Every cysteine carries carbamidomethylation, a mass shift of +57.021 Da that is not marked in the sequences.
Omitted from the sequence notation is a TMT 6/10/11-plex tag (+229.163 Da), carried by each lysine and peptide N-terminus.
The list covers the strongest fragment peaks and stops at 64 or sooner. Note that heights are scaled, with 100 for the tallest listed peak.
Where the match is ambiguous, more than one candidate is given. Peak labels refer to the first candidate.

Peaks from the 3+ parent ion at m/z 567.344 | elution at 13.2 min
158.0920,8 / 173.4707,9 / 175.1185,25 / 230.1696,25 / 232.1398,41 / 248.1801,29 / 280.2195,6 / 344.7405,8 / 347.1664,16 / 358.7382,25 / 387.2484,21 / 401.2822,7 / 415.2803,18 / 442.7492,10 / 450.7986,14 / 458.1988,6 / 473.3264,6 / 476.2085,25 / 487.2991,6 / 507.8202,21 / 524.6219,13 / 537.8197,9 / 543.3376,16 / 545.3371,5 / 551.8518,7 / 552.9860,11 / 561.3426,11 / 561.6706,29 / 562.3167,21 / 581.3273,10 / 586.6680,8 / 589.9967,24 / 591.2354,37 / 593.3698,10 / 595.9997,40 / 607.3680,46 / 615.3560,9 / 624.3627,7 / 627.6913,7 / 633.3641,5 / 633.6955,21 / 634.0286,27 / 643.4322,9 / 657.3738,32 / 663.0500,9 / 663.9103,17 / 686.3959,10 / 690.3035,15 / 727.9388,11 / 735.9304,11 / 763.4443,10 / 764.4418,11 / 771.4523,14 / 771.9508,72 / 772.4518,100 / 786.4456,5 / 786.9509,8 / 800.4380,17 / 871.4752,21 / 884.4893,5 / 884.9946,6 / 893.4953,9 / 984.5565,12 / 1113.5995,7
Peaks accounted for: 175.1185 (y1 +R); 487.2991 (y4 +LQA); 615.3560 (y5 +Q); 686.3959 (y6 +A); 800.4380 (y7 +N); 871.4752 (y8 +A); 984.5565 (y9 +L); 1113.5995 (y10 +E); 358.7382 (b2(2+) +KE); 415.2803 (b3(2+) +L); 450.7986 (b4(2+) +A); 507.8202 (b5(2+) +N); 543.3376 (b6(2+) +A); 607.3680 (b7(2+) +Q); 663.9103 (b8(2+) +L); 727.9388 (b9(2+) +Q); 158.0920 (y1-NH3); 561.3426 (prec-H2O(3+)); 561.6706 (prec-NH3(3+)); 230.1696 (cleaved tag)
Match: KELANAQLQAR (0.99)
Matched intensity: 31%
Bonds covered: 10 of 10
Organism: Chaetomium thermophilum
Neutral mass: 1699.010 Da

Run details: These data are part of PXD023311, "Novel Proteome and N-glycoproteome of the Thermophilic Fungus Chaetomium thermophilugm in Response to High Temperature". The sample was sourced from Thermochaetoides thermophila. The sample: strain: CGMCC 3.17990; material: mycelium; medium: CCM medium; time: 3 days growth; temperature: 30, 50 and 55 °C mixed in one TMT set; fraction: 18. Enzyme used for proteolysis: trypsin. Instrument: Q Exactive Plus, HCD.